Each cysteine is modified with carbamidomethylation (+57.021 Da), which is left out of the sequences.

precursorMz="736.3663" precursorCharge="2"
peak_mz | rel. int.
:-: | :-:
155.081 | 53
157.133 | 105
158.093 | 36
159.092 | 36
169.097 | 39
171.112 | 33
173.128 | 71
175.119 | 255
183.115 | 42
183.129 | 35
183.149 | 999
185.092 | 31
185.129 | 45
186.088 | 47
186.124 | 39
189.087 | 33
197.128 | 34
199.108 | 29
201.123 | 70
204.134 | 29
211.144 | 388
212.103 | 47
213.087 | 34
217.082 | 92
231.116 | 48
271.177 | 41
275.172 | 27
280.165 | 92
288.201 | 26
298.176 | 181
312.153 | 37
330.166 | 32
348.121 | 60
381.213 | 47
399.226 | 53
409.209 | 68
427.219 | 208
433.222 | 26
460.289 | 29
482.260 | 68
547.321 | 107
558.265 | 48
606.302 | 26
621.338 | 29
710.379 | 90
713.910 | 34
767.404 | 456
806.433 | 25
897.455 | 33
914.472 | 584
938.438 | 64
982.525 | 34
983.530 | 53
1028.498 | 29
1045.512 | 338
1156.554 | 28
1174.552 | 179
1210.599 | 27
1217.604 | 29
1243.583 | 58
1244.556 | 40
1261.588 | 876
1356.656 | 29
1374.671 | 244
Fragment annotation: {"internal AL-28": 157.133, "y1-17": 158.093, "internal LS-28": 173.128, "y1": 175.119, "a2": 183.149, "internal AL": 185.129, "internal ST": 189.087, "internal LS": 201.123, "b2": 211.144, "internal SE": 217.082, "y2-17": 271.177, "b3-18": 280.165, "y2": 288.201, "b3": 298.176, "internal LSE-18": 312.153, "internal LSE": 330.166, "internal SEM": 348.121, "a4": 399.226, "b4-18": 409.209, "b4": 427.219, "y4": 460.289, "y5": 547.321, "y6": 710.379, "y7": 767.404, "y8": 914.472, "y9": 1045.512, "y10-18": 1156.554, "y10": 1174.552, "y11-18": 1243.583, "y11-17": 1244.556, "y11": 1261.588, "y12-18": 1356.656, "y12": 1374.671}
Assignment: PLSEMFGYSTALR (99%)
Mods: none
Theoretical neutral mass: 1470.7177 Da
Matched intensity: 84%
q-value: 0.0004
Protein: Elongation factor G 1 (fusA1, Q1LI29)
Location: 657-669
Protein's organism: Cupriavidus metallidurans
Cleavage: one end was not made by the enzyme

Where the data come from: Sample: Cupriavidus metallidurans CH34. Experimental condition: medium: Tris-buffered mineral salt medium with sodium gluconate. Digest: trypsin. Run on Orbitrap Exploris 480, fragmented with HCD.